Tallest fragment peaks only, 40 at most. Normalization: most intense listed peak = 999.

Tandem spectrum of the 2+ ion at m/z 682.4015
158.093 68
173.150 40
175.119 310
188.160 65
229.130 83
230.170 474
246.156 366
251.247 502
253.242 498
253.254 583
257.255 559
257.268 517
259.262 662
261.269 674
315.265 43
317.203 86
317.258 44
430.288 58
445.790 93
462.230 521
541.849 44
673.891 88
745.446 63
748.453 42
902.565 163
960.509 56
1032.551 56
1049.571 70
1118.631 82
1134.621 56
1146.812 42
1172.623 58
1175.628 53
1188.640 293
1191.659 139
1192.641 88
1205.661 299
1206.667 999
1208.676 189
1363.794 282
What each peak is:
y1	175.119
y2	246.156
y4	462.230
b1	317.203
b2	430.288
b4	902.565
y1-NH3	158.093
y2-NH3	229.130
precursor-NH3²⁺	673.891
precursor	1363.794
whole tag	230.170
Proposed peptides:
1) [+229.1629]-SLK[+229.1629]DSEAR (firm)
Theoretical neutral mass: 1362.7873 Da | Precursor mass error: +0.9 ppm | Explained intensity: 27% | Observed mass: 1362.788 Da

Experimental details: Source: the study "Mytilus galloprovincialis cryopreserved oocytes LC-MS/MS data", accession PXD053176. Species: Mytilus galloprovincialis. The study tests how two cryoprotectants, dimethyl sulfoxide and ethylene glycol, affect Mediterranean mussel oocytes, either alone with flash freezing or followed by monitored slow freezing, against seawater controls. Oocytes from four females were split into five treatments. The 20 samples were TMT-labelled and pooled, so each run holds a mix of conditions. The protease here was trypsin. Acquisition instrument: LTQ Orbitrap Elite.